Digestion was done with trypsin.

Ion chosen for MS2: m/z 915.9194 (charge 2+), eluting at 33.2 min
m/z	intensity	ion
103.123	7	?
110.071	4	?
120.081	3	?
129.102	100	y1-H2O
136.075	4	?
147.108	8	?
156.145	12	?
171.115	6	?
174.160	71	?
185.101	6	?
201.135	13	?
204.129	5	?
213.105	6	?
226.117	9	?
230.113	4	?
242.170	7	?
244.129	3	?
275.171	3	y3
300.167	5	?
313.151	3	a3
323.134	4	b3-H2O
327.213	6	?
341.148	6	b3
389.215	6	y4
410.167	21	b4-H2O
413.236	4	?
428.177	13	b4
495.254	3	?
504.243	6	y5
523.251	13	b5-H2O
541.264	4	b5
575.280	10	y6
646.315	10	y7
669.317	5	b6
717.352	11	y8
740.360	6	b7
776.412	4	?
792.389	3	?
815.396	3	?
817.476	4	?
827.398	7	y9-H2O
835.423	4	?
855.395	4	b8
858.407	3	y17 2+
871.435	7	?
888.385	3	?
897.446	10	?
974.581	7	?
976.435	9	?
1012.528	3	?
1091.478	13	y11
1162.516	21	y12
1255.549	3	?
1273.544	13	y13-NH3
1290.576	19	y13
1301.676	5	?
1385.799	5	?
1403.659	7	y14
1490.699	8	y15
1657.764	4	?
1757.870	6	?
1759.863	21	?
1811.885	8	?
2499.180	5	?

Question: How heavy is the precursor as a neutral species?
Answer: 1829.824 Da, obtained as 2 × (m/z − 1.00728).

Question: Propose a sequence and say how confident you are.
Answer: DPQSIQADMQAAADNAGK (near certain)